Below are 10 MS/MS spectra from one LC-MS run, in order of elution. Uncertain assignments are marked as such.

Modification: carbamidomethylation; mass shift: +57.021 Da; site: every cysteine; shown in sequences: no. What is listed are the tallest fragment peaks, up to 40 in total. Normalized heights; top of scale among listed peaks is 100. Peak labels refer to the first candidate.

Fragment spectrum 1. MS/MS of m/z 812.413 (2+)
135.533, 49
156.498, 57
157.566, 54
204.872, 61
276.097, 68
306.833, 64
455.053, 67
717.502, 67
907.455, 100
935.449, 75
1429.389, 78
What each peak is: 907.455 y8, 276.097 b2 +M[+15.9949]Q
Putative peptide: M[+15.9949]QVTQLGVSTM[+15.9949]QLR 60%

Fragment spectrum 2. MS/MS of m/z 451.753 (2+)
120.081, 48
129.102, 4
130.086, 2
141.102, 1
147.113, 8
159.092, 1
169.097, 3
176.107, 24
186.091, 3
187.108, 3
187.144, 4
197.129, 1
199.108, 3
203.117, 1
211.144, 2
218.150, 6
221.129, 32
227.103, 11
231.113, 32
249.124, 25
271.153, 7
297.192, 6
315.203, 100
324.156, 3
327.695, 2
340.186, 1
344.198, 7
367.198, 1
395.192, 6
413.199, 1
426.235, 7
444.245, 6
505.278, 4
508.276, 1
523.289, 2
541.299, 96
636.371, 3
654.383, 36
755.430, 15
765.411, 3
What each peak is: 147.113 y1 +K, 218.150 y2 +A, 315.203 y3 +P, 444.245 y4 +E, 541.299 y5 +P, 271.153 y5 2+, 654.383 y6 +I, 327.695 y6 2+, 755.430 y7 +T, 249.124 b2 +FT, 129.102 y1-H2O, 130.086 y1-NH3, 297.192 y3-H2O, 426.235 y4-H2O, 523.289 y5-H2O, 636.371 y6-H2O, 231.113 b2-H2O, 344.198 b3-H2O, 221.129 a2, 141.102 int. PA-CO, 169.097 int. PA, 199.108 int. PE-CO, 211.144 int. IP, 227.103 int. PE, 324.156 int. PEP, 340.186 int. IPE, 395.192 int. PEPA, 120.081 F immonium
Putative peptide: FTIPEPAK 99%
Molecular formula: C43H67N9O12
Monoisotopic mass: 901.4909 Da
Explained intensity: 91%

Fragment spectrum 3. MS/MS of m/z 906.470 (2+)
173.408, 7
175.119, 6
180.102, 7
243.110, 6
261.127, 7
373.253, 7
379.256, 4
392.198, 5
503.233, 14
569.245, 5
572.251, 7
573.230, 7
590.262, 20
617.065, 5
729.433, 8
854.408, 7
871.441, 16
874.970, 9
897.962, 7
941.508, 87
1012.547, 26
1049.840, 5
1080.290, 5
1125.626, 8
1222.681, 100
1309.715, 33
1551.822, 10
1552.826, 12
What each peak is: 175.119 y1 +R, 373.253 y3 +VV, 729.433 y6 +QEV, 941.508 y8 +PD, 1012.547 y9 +A, 1125.626 y10 +L, 1222.681 y11 +P, 1309.715 y12 +S, 1551.822 y14 +NQ, 261.127 b2 +IM[+15.9949], 503.233 b4 +NQ, 590.262 b5 +S, 871.441 b8 +PLA, 572.251 b5-H2O, 573.230 b5-NH3, 854.408 b8-NH3, 897.962 parent-NH3 2+, 243.110 int. NQ, 1552.826 y14 isotope
Putative peptide: IM[+15.9949]NQSPLAPDQEVVVR 99%
Molecular formula: C77H130N22O26S
Monoisotopic mass: 1810.9247 Da
Explained intensity: 88%
Organism: Ferrimicrobium acidiphilum

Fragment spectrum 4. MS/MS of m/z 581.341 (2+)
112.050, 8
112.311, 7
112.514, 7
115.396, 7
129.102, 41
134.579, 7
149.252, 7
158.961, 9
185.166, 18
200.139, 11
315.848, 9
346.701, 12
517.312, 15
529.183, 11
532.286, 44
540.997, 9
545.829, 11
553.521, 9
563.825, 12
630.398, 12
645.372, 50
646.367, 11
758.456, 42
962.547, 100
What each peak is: 532.286 y6, 645.372 y7 +I, 962.547 y10 +GFL, 545.829 y11 2+ +K, 200.139 b2 +AK, 517.312 b5 +GFL, 630.398 b6 +I, 758.456 b8 +GA
Putative peptide: AKGFLIGATAGR 90%
Molecular formula: C52H88N16O14
Monoisotopic mass: 1160.6666 Da
Explained intensity: 61%
Organism: Ferrimicrobium acidiphilum

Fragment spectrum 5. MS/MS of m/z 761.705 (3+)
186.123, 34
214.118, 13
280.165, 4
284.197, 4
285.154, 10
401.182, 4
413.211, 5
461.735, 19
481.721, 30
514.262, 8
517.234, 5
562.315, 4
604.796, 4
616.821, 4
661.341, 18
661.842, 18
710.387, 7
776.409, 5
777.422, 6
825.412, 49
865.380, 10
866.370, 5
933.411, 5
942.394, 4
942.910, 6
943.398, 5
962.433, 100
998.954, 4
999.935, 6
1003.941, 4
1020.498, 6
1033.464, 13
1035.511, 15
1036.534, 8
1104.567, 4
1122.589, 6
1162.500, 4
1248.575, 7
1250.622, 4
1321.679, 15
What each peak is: 865.380 y8, 962.433 y9 +P, 481.721 y9 2+, 1033.464 y10 +A, 517.234 y10 2+, 1248.575 y12 +SQ, 401.182 b3 +RED, 514.262 b4 +L, 710.387 b6 +PV, 825.412 b7 +D, 413.211 b7 2+, 461.735 b8 2+ +P, 1122.589 b10 +LS, 1250.622 b11 +Q, 1321.679 b12 +A, 661.341 b12 2+, 1104.567 b10-H2O, 616.821 b11-H2O 2+, 661.842 b12 2+ isotope
Putative peptide: REDLPVDPLSQAPGGFDEGQR 99%
Molecular formula: C97H151N29O35
Monoisotopic mass: 2282.0927 Da
Explained intensity: 68%
Organism: Ferrimicrobium acidiphilum

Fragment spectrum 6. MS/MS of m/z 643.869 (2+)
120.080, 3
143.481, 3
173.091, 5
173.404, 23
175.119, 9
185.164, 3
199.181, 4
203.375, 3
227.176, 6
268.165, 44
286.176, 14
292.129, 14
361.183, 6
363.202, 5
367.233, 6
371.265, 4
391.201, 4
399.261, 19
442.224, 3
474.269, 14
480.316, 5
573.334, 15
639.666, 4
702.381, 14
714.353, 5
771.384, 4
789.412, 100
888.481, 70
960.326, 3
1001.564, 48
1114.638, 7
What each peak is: 175.119 y1 +R, 361.183 y3 +AD, 474.269 y4 +I, 573.334 y5 +V, 702.381 y6 +E, 789.412 y7 +S, 888.481 y8 +V, 1001.564 y9 +L, 1114.638 y10 +I, 173.091 b2 +AT, 286.176 b3 +I, 399.261 b4 +L, 268.165 b3-H2O, 480.316 b5-H2O, 371.265 a4, 199.181 int. IL-CO, 227.176 int. IL
Putative peptide: ATILVSEVIADR 99%
Molecular formula: C56H99N15O19
Monoisotopic mass: 1285.7242 Da
Explained intensity: 82%
Organism: Ferrimicrobium acidiphilum

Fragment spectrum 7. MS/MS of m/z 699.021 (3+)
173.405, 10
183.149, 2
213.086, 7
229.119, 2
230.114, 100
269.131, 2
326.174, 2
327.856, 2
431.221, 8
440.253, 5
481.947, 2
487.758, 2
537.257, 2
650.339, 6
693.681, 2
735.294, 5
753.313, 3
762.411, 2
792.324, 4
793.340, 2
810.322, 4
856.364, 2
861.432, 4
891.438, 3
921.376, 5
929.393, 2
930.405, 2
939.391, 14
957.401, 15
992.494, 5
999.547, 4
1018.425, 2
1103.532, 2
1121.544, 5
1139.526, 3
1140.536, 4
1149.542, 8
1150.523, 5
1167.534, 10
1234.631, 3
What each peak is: 762.411 y6, 891.438 y7 +E, 992.494 y8 +T, 1121.544 y9 +E, 1234.631 y10 +L, 537.257 b4, 269.131 b4 2+, 650.339 b5 +L, 861.432 b7 +PN, 431.221 b7 2+, 487.758 b8 2+ +L, 1103.532 y9-H2O
Putative peptide: RHQDLPNLETEMLEEIK 90%
Molecular formula: C89H147N25O31S
Monoisotopic mass: 2094.0416 Da
Explained intensity: 16%
Organism: Ferrimicrobium acidiphilum

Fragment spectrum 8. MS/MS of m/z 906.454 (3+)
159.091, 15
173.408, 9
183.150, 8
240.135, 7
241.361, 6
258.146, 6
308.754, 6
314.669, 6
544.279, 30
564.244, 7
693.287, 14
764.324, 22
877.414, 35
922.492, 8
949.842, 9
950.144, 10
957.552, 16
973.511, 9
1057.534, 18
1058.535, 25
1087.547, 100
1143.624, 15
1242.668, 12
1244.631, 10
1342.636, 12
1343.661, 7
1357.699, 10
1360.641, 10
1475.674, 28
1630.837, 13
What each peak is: 564.244 y4, 693.287 y5 +E, 764.324 y6 +A, 877.414 y7 +L, 1087.547 y9 +PI, 544.279 y9 2+, 1360.641 y12 +GSE, 1475.674 y13 +D, 957.552 b9, 1143.624 b10 +W, 1357.699 b12 +VD, 1630.837 b15 +GSE, 1342.636 y12-H2O, 159.091 W immonium
Putative peptide: VAKPIGDIYWVDGSEPILAEMEER 90%
Molecular formula: C122H189N29O39S
Monoisotopic mass: 2716.3418 Da
Explained intensity: 68%
Organism: Ferrimicrobium acidiphilum

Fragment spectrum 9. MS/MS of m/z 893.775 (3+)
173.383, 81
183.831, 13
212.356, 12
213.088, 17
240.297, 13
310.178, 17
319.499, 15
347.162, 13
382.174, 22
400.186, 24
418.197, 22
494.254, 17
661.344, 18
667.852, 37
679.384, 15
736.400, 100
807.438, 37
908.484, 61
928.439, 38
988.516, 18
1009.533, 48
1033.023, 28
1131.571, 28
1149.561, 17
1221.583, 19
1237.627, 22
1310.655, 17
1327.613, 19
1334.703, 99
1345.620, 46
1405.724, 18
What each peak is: 310.178 y2 +YK, 679.384 y6, 736.400 y7 +G, 807.438 y8 +A, 908.484 y9 +T, 1009.533 y10 +T, 1237.627 y12 +DL, 1334.703 y13 +P, 667.852 y13 2+, 1405.724 y14 +A, 1131.571 y23 2+, 347.162 b4, 418.197 b5 +A, 1345.620 b15, 400.186 b5-H2O, 1327.613 b15-H2O, 213.088 int. PD
Putative peptide: TSASAPTPSATSTNAPDLTTAGAQAVYK 90%
Molecular formula: C113H183N31O44
Monoisotopic mass: 2678.3035 Da
Explained intensity: 66%
Organism: Ferrimicrobium acidiphilum

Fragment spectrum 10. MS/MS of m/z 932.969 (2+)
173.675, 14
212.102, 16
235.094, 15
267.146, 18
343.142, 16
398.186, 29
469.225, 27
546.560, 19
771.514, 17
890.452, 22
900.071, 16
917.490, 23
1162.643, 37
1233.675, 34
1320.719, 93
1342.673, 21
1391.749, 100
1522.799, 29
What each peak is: 771.514 y7, 1162.643 y10 +DEF, 1233.675 y11 +A, 1320.719 y12 +S, 1391.749 y13 +A, 1522.799 y14 +M, 212.102 b3 +GGP, 343.142 b4 +M
Putative peptide: GGPMMASADEFLIVLTGR 90%
Molecular formula: C81H133N21O25S2
Monoisotopic mass: 1863.9223 Da
Explained intensity: 62%
Organism: Ferrimicrobium acidiphilum

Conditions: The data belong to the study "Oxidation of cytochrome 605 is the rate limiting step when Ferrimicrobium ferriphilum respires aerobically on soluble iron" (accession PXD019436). Sample source (organism): Ferrimicrobium acidiphilum DSM 19497. Recorded for this sample: strain: DSM 19497; material: cells. Enzyme: trypsin. The fragmentation method was HCD, and the measurements were made on Orbitrap Fusion.